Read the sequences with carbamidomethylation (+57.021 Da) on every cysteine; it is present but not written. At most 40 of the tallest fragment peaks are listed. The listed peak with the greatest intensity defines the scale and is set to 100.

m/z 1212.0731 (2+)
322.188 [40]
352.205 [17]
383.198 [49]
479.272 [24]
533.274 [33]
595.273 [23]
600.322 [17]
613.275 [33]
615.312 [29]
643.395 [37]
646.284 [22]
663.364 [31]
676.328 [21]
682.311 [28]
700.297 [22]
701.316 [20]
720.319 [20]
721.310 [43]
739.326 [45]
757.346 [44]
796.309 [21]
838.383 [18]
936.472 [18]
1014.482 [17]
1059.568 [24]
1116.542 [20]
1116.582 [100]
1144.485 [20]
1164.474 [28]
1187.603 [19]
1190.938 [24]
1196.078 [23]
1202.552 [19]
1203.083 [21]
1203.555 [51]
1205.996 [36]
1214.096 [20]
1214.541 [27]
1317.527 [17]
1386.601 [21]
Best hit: EPAVDTSGVQCYGPGIEGQGVFR - likely
Fragment assignments: 1116.58 [y11] | 1203.56 [precursor-17^2+] | 739.33 [b8-18] | 757.35 [b8] | 322.19 [y2] | 613.28 [b6] | 663.36 [y6] | 682.31 [b7-18] | 1059.57 [y10] | 595.27 [b6-18] | 1203.08 [precursor-18^2+] | 1144.49 [b11] | 838.38 [b9-18]

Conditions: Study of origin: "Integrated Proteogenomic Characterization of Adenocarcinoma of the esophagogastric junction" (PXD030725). Organism(s): Homo sapiens. Sample conditions: material: esophagogastric junction tissue. Digest: trypsin. Spectra were acquired on autoflex.